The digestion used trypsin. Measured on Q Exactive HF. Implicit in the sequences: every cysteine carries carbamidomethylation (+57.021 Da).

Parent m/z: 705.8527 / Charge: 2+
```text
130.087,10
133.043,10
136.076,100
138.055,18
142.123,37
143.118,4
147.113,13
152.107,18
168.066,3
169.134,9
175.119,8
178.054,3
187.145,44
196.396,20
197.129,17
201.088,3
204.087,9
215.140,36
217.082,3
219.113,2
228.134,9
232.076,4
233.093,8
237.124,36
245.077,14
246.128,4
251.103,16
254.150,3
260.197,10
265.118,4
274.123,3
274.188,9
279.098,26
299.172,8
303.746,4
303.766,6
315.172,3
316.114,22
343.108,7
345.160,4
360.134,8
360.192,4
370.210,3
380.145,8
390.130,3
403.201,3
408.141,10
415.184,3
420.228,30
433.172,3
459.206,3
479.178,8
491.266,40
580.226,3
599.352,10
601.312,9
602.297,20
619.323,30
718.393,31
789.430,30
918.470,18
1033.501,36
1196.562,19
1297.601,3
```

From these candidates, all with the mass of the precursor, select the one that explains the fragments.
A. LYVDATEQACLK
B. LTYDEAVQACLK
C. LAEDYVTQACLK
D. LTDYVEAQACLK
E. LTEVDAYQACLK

B

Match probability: 0.99
Interpreted peaks:
- 130.09: y1-NH3
- 133.04: imm(C(cam))
- 136.08: imm(Y)
- 147.11: y1
- 187.15: a2
- 197.13: b2-H2O
- 201.09: internal EA
- 215.14: b2
- 217.08: internal DE-CO
- 228.13: internal VQ
- 232.08: internal AC
- 237.12: internal TY-CO
- 245.08: internal DE
- 246.13: internal CL-CO
- 251.10: internal YD-CO
- 260.20: y2
- 265.12: internal TY
- 274.12: internal CL
- 279.10: internal YD
- 299.17: internal AVQ
- 316.11: internal DEA
- 345.16: internal ACL
- 360.13: internal QAC
- 360.19: b3-H2O
- 370.21: internal AVQA
- 380.15: internal TYD
- 390.13: internal YDE-H2O
- 403.20: y3-NH3
- 408.14: internal YDE
- 415.18: internal DEAV
- 420.23: y3
- 459.21: internal VQAC
- 479.18: internal YDEA
- 491.27: y4
- 602.30: y5-NH3
- 619.32: y5
- 718.39: y6
- 789.43: y7
- 918.47: y8
- 1033.50: y9
- 1196.56: y10
- 1297.60: y11